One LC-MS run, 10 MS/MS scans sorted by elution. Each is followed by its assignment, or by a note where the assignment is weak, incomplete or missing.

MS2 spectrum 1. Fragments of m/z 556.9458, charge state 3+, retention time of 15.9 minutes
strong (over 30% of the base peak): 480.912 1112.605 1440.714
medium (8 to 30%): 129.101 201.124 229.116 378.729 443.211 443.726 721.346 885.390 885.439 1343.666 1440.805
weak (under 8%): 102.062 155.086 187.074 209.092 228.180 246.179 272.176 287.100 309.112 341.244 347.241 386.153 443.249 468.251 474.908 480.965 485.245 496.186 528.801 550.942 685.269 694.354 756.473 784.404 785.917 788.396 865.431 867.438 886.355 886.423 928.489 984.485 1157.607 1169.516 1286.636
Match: VEPGETQGDGGTLRPR [85%]
Bonds covered: 7 of 15; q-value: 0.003; Precursor neutral mass: 1667.816 Da
Labelled peaks: {"a2": 201.124, "b2": 229.116, "y2": 272.176, "internal GDGG": 287.100, "y7++": 378.729, "y14+++": 480.912, "parent-H2O+++": 550.942, "y9": 928.489, "y11": 1157.607, "y12": 1286.636, "y13": 1343.666, "y14": 1440.714}

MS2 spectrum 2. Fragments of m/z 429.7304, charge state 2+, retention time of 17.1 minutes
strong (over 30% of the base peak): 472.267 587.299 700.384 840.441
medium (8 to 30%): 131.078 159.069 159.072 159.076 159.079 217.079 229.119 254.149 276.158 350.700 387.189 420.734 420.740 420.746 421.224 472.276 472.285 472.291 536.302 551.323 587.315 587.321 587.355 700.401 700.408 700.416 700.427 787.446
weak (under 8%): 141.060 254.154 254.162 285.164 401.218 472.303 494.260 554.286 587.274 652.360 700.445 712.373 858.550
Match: GTLDPVEK [75%]
Precursor neutral mass: 857.446 Da
Labelled peaks: {"b2": 159.076, "b3-H2O": 254.149, "y2": 276.158, "y6++": 350.700, "b4": 387.189, "y7++": 401.218, "parent-H2O++": 420.734, "parent-NH3++": 421.224, "y4": 472.276, "y5": 587.299, "y6": 700.384}

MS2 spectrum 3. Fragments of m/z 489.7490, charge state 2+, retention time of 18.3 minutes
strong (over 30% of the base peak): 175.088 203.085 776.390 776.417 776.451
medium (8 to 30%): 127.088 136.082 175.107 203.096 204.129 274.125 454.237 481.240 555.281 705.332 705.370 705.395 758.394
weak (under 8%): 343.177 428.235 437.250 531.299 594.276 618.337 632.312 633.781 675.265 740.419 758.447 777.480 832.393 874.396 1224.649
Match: AMASSDLVGK [75%]
Precursor neutral mass: 977.483 Da
Labelled peaks: {"a2": 175.088, "b2": 203.085, "b3": 274.125, "y9++": 454.237, "parent-NH3++": 481.240, "y6": 618.337, "y7": 705.370, "y8-H2O": 758.394, "y8": 776.417, "b9": 832.393}

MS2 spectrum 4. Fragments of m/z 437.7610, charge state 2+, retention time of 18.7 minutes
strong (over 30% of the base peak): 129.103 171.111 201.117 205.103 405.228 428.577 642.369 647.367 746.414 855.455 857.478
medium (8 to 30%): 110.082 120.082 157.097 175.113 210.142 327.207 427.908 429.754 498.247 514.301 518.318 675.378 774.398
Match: KVELVMR [80%]
Precursor neutral mass: 873.507 Da
Labelled peaks: {"y3": 405.228, "y4": 518.318, "y5": 647.367, "y6": 746.414}

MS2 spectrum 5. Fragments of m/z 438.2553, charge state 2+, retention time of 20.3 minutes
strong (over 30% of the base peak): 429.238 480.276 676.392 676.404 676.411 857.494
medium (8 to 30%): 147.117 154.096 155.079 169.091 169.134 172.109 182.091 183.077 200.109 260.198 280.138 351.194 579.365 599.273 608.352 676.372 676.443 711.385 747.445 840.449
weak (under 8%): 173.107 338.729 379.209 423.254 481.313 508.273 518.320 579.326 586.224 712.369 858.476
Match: QAPVGYLK [90%]
Bonds covered: 5 of 7; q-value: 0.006; Precursor neutral mass: 874.496 Da
Labelled peaks: {"a2": 172.109, "b2-H2O": 182.091, "b2-NH3": 183.077, "y2": 260.198, "y3": 423.254, "y4": 480.276, "b6-NH3": 599.273, "y6": 676.404, "b7-H2O": 711.385, "b7-NH3": 712.369, "y7": 747.445}

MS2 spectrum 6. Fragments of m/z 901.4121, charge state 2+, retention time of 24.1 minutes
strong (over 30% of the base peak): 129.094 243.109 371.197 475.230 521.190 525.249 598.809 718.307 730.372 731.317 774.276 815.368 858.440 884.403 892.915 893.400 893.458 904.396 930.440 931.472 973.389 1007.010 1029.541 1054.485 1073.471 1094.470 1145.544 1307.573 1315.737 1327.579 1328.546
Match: NQYDHDVTVWSPQGR [90%]
Bonds covered: 5 of 14; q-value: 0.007; Precursor neutral mass: 1800.810 Da
Labelled peaks: {"b2": 243.109, "b4": 521.190, "y6": 730.372, "parent-NH3++": 892.915, "b8": 973.389, "y9": 1029.541, "b11-H2O": 1327.579, "b11-NH3": 1328.546}

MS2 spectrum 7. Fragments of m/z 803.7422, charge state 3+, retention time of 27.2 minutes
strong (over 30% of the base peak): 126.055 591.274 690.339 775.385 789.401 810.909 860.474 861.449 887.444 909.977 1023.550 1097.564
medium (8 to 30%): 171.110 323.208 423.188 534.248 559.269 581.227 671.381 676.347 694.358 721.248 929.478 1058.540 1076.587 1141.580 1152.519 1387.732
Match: KSINLDESKLEEYAVVGGSQSR [90%]
Bonds covered: 6 of 21; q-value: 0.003; Precursor neutral mass: 2408.205 Da
Labelled peaks: {"y6": 591.274, "b6": 671.381, "b13++": 775.385, "b14++": 810.909, "y9": 860.474, "b8": 887.444, "b16++": 909.977, "b17-H2O++": 929.478, "y20++": 1097.564}

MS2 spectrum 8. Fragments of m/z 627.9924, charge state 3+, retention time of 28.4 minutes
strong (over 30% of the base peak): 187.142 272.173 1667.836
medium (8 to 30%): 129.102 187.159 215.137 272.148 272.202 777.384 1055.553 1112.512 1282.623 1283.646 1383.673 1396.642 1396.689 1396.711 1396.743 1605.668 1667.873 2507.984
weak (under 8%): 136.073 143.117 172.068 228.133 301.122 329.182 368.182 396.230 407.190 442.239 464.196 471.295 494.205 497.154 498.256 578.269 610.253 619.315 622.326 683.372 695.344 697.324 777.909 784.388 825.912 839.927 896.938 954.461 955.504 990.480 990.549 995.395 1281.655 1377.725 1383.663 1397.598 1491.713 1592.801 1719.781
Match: TINGLNDVTYIKYDPR [50%]
Precursor neutral mass: 1880.955 Da
Labelled peaks: {"Imm-Y": 136.073, "a2": 187.142, "b2": 215.137, "internal IN": 228.133, "y2": 272.173, "b3": 329.182, "y6++": 396.230, "internal KYD": 407.190, "parent-NH3+++": 622.326, "y14-NH3++": 825.912, "y8": 1055.553, "y11": 1383.673, "b14-H2O": 1592.801, "y14": 1667.836}

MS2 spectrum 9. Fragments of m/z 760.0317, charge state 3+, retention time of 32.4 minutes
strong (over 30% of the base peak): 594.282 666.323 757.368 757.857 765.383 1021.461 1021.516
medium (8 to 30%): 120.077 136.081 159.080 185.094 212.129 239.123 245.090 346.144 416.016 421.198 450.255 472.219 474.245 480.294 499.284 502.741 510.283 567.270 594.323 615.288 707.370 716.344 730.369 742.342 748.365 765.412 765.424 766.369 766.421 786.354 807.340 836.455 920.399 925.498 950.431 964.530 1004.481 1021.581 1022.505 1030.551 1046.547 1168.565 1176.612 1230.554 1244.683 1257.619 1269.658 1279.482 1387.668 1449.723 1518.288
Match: THLQDAVPM(+15.99)TFGQELGSFGAR [90%]
Bonds covered: 6 of 20; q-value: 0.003; Precursor neutral mass: 2277.073 Da
Labelled peaks: {"internal PM(+15.99)T": 346.144, "y4": 450.255, "y10-NH3++": 502.741, "b6": 666.323, "y7": 707.370, "b7-NH3": 748.365, "y14++": 757.368, "b7": 765.383, "b14++": 786.354, "y10-NH3": 1004.481, "y10": 1021.516, "y11": 1168.565}

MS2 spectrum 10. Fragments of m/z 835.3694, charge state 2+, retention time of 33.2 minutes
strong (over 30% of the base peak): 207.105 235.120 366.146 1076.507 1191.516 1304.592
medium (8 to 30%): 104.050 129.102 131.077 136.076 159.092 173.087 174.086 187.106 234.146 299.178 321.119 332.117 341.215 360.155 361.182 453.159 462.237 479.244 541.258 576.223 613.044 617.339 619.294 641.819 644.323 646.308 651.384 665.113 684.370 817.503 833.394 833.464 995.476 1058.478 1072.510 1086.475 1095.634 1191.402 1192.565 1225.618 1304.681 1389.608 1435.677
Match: AYMLDQDEELWEK [90%]
Bonds covered: 5 of 12; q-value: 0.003; Precursor neutral mass: 1668.724 Da
Labelled peaks: {"Imm-M": 104.050, "y1-H2O": 129.102, "Imm-Y": 136.076, "Imm-W": 159.092, "internal MLD": 360.155, "b3": 366.146, "y3": 462.237, "y6": 833.394, "y8-H2O": 1058.478, "y8": 1076.507, "y9": 1191.516, "y10": 1304.592}

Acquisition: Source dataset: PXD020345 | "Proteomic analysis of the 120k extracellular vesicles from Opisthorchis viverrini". The sample is from Opisthorchis viverrini. Experimental condition: material: 120k extracellular vesicles from adult worm excretory/secretory products; medium: RPMI 1640 with 1% glucose; extract: surface peptides (trypsin shaving). The digesting enzyme was trypsin. These spectra were measured on TripleTOF 6600.